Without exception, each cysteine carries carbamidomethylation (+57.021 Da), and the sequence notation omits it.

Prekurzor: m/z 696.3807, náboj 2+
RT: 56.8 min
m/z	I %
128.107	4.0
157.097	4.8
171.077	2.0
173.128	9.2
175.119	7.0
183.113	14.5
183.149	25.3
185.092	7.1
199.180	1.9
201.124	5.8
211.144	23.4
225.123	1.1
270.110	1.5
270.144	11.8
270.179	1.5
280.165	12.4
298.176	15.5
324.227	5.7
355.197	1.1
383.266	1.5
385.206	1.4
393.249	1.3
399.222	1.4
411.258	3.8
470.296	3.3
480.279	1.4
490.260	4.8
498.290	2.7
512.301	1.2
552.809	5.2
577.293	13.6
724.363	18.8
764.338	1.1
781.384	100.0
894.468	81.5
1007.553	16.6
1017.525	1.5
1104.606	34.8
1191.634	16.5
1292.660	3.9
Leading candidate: VTSPIIGFSSVER [firm]
Modified residues: none | Chemical formula: C62H102N16O20 | Error: +0.9 ppm | Cleavages seen: 9 of 12 | Source protein: NADP-dependent oxidoreductase domain-containing protein (SMACR_07934, A0A8S8ZDH5) | Species: Sordaria macrospora
What each peak is: {"int(SP-CO)": 157.097, "a2": 173.128, "y1": 175.119, "b2-H2O": 183.113, "int(PI-CO)": 183.149, "int(SP)": 185.092, "b2": 201.124, "int(PI)": 211.144, "b3-H2O": 270.144, "int(SPI-H2O)": 280.165, "int(SPI)": 298.176, "int(PII)": 324.227, "b4": 385.206, "int(TSPI)": 399.222, "int(SPII)": 411.258, "a5": 470.296, "b5-H2O": 480.279, "y4": 490.260, "b5": 498.290, "y10²⁺": 552.809, "y5": 577.293, "y6": 724.363, "y7": 781.384, "y8": 894.468, "y9": 1007.553, "y10": 1104.606, "y11": 1191.634}

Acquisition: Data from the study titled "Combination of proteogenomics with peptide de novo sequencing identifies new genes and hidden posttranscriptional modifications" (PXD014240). The sample was taken from Sordaria macrospora. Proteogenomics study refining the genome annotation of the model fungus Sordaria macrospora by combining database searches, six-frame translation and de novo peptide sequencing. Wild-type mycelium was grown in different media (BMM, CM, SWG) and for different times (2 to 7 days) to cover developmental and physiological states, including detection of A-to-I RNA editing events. Sample details: strain: R19027 (wild type); genotype: wild type; genome: PRJNA391581; material: mycelium; time: 7 days; medium: BMM liquid medium; method: trypsin digestion, pH 8. The peptides come from proteins digested with trypsin.